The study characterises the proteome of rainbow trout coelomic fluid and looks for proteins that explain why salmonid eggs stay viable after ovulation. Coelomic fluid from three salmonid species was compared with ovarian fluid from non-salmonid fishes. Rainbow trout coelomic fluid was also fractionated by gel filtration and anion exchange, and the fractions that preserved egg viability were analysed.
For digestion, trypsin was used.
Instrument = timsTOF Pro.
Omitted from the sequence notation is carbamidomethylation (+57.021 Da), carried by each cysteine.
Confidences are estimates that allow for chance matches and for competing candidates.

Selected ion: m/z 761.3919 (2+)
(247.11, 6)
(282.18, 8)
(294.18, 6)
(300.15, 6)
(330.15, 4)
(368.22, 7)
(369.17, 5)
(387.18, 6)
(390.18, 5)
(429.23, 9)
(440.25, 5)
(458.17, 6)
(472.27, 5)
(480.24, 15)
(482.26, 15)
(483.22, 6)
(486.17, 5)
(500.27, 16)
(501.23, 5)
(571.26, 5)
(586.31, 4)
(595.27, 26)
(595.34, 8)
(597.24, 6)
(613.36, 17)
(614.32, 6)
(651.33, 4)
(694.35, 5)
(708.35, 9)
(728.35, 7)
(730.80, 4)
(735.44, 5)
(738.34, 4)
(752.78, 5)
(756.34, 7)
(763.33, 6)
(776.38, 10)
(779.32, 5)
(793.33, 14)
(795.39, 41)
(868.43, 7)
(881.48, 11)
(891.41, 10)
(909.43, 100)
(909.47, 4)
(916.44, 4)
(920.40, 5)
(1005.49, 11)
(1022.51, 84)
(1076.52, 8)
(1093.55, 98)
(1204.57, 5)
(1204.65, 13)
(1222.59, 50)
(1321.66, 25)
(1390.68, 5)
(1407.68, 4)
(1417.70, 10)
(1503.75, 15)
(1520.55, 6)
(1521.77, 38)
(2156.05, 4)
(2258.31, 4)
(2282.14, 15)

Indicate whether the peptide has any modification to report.
No, nothing to report.

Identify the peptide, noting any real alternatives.
LSVEALNSLDGEFK
P(correct): 99%
Other contenders: none

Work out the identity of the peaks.
b3-H2O+ 282.18, y2+ 294.18, int(SVEA) 387.18, b4+ 429.23, a5+ 472.27, y4+ 480.24, b5-H2O+ 482.26, b5+ 500.27, y5+ 595.27, b6-H2O+ 595.34, b6+ 613.36, y6+ 708.35, y7+ 795.39, y8+ 909.43, y9-NH3+ 1005.49, y9+ 1022.51, y10-NH3+ 1076.52, y10+ 1093.55, y11-H2O+ 1204.57, y11+ 1222.59, y12+ 1321.66, y13-H2O+ 1390.68, precursor+ 1521.77

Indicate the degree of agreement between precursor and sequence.
Computed m/z 761.3934, giving -2.0 ppm error.

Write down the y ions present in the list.
y2, y4, y5, y6, y7, y8, y9, y10, y11 and y12.